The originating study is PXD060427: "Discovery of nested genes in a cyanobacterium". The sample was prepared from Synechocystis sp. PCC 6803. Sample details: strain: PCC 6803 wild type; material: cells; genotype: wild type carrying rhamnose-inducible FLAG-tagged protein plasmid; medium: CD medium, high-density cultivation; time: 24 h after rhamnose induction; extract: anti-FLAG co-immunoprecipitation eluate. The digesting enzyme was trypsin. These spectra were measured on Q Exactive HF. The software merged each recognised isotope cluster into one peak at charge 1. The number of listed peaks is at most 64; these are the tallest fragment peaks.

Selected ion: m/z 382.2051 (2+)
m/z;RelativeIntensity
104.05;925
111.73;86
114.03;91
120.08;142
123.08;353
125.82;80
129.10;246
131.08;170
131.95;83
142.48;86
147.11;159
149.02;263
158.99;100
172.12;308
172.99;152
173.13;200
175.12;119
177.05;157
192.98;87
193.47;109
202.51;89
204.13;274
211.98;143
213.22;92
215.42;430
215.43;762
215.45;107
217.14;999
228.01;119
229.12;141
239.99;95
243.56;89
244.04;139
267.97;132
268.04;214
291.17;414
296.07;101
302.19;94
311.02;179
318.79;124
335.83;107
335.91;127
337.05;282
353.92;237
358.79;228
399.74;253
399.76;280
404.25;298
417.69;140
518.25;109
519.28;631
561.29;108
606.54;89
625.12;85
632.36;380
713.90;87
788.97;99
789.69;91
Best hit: MLDLSGK (near certain, 99%)
Bond coverage: 6 of 6 | Precursor neutral mass: 762.396 Da | Order not shown by the fragments: none
Identified fragments: {"immonium M": 104.05, "y1-H2O": 129.10, "y1": 147.11, "y2": 204.13, "a2": 217.14, "y3": 291.17, "y4": 404.25, "y5": 519.28, "y6": 632.36}